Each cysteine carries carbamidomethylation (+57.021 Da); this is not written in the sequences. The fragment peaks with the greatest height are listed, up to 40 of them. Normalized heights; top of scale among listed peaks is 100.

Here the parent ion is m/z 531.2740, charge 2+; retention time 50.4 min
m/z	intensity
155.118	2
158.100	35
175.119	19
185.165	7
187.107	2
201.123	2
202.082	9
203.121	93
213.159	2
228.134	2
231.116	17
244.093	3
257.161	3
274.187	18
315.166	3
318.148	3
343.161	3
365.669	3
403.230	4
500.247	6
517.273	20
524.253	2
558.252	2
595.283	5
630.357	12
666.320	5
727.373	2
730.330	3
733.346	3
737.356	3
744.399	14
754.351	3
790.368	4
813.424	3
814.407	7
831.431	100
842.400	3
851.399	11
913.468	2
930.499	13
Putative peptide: MVSNINEVR
Reliability: 99%
Modifications: none
Molecular formula: C43H76N14O15S
Calculated mass: 1060.5335 Da
Matched intensity: 79%
Bonds covered: 8 of 8
Residues the ladder does not order: none
Marked peaks:
175.119  y1
274.187  y2
403.230  y3
517.273  y4
630.357  y5
744.399  y6
831.431  y7
930.499  y8
231.116  b2
318.148  b3
257.161  y2-NH3
500.247  y4-NH3
727.373  y6-NH3
813.424  y7-H2O
814.407  y7-NH3
913.468  y8-NH3
203.121  a2
187.107  internal VS
202.082  internal SN
228.134  internal NI
244.093  internal NE
315.166  internal SNI
343.161  internal NEV

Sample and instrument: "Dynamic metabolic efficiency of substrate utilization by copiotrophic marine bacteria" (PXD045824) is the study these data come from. Species listed for the study: Alteromonas macleodii and Ruegeria pomeroyi DSS-3. The protease here was trypsin. Recorded on Orbitrap Fusion.